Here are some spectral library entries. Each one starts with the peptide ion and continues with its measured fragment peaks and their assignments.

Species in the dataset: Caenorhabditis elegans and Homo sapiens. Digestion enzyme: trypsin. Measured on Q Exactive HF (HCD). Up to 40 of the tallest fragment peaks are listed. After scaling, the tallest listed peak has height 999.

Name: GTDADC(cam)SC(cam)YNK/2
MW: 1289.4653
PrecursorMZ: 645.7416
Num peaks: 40
113.071 362
129.102 869 y1-H2O
130.087 260 y1-NH3
131.082 627 a2
133.043 196 C(cam) immonium
136.076 140 Y immonium
141.066 930 b2-H2O
147.113 599 y1
159.077 905 b2
175.119 438
184.108 130
187.071 300 int DA
199.071 134 int TD-H2O
204.134 154
217.082 156 int TD
226.118 232
243.136 159
244.129 167 y2-NH3
248.070 231 int C(cam)S
256.093 999 b3-H2O
258.145 123
261.156 864 y2
274.103 559 b3
286.144 119
302.098 171 int DAD
332.193 132
359.204 168
360.206 228
375.197 144
403.230 171
424.219 341 y3
584.246 220 y4
601.371 220
627.357 217
628.346 173
671.283 416 y5
831.312 514 y6
946.340 574 y7
1017.379 288 y8
1132.402 279 y9
Assignment confidence: firm, 99%

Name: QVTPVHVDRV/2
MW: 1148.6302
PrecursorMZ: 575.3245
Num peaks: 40
84.045 170 Q-NH3 immonium
84.081 192
86.097 999
101.071 171 a1
102.056 167
110.072 384 H immonium
112.051 349
120.081 257
127.087 197
129.103 308
130.087 165
136.062 336
136.076 222
141.102 197
147.113 304
169.097 261
169.134 165
175.119 272
182.129 299
183.113 274
185.165 387
200.140 426 a2
201.123 176
210.124 209 b2-H2O
213.033 728
213.160 282
228.134 214 b2
274.186 210 y2
311.171 197 b3-H2O
312.155 156 b3-NH3
313.175 298 y5++
400.231 255
411.235 298 y7++
488.285 174 y4
566.813 192 precursor-NH3++
568.322 248
625.343 337 y5
724.417 158 y6
821.465 626 y7
922.515 316 y8
Assignment confidence: firm, 99%

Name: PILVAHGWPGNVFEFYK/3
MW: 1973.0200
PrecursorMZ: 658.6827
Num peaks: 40
136.076 139 Y immonium
147.113 184 y1
159.092 316 W immonium
181.108 63 int AH-CO
183.149 999 a2
195.088 100 int HG
209.103 88 int AH
211.144 356 b2
266.125 90 int AHG
269.125 210 int PGN
277.118 133 int FE
310.176 224 y2
316.200 143 b6++
324.228 184 b3
340.198 103
344.710 129 b7++
368.193 116 int PGNV
381.167 82 int HGW
393.260 62
423.299 68 b4
423.751 94
424.195 71
452.202 71 int AHGW
457.244 132 y3
478.278 103
494.334 75 b5
523.275 60
550.775 108 y9++
586.287 100 y4
636.363 146
644.306 89 int PGNVFE
660.404 80
664.356 126
688.417 134 b7
733.353 166 y5
791.379 64
874.501 84 b8
1003.495 122 y8
1100.541 355 y9
1343.636 87 y11
Assignment confidence: firm, 99%